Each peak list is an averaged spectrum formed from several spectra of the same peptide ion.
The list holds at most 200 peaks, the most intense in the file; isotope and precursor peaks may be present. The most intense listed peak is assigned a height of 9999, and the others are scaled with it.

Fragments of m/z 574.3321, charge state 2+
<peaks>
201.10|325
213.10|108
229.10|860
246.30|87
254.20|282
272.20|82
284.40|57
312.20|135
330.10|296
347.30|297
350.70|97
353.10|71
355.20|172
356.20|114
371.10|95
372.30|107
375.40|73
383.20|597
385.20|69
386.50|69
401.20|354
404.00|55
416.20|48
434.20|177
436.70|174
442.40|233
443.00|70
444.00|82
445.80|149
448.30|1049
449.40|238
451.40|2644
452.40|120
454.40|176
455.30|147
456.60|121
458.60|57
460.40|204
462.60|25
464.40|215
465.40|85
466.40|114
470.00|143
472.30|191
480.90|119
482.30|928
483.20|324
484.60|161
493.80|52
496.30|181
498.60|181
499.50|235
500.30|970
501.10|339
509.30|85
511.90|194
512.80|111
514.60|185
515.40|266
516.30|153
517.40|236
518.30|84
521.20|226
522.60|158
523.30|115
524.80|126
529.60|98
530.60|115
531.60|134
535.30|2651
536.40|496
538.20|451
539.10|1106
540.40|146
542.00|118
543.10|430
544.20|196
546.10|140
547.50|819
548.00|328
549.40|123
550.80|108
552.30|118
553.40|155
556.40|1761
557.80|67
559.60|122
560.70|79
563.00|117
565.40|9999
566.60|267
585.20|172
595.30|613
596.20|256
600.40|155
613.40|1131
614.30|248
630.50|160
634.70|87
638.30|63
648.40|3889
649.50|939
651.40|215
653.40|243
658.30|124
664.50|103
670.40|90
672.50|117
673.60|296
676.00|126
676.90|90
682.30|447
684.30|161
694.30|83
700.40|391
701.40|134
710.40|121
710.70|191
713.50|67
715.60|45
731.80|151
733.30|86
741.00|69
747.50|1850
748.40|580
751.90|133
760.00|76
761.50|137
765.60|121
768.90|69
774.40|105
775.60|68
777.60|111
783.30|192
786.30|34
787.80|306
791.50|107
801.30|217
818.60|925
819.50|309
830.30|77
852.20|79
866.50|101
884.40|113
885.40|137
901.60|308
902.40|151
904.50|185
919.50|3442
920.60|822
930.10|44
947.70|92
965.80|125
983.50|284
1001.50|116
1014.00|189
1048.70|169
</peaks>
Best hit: VETAVLSTTVK
Certainty: 0.99
PTMs: none
Molecular formula: C50H90N12O18
Cleavages seen: 7 of 10
Peak assignments: 347.30 y3, 448.30 y4, 535.30 y5, 648.40 y6, 747.50 y7, 818.60 y8, 919.50 y9, 460.40 y9++, 229.10 b2, 330.10 b3, 401.20 b4, 500.30 b5, 613.40 b6, 700.40 b7, 517.40 y5-H2O, 901.60 y9-H2O, 451.40 y9-H2O++, 383.20 b4-H2O, 482.30 b5-H2O, 595.30 b6-H2O, 682.30 b7-H2O, 983.50 b10-H2O, 201.10 a2, 565.40 precursor-H2O++, 449.40 y4 13C, 483.20 b5-H2O 13C, 501.10 b5 13C, 518.30 y5-H2O 13C, 536.40 y5 13C, 596.20 b6-H2O 13C, 614.30 b6 13C, 649.50 y6 13C, 701.40 b7 13C, 748.40 y7 13C, 819.50 y8 13C, 902.40 y9-H2O 13C, 920.60 y9 13C

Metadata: The biological source of the sample is Schizosaccharomyces pombe. Fragmentation was done with CID. MS2 resolution: low (0.5 m/z tolerance).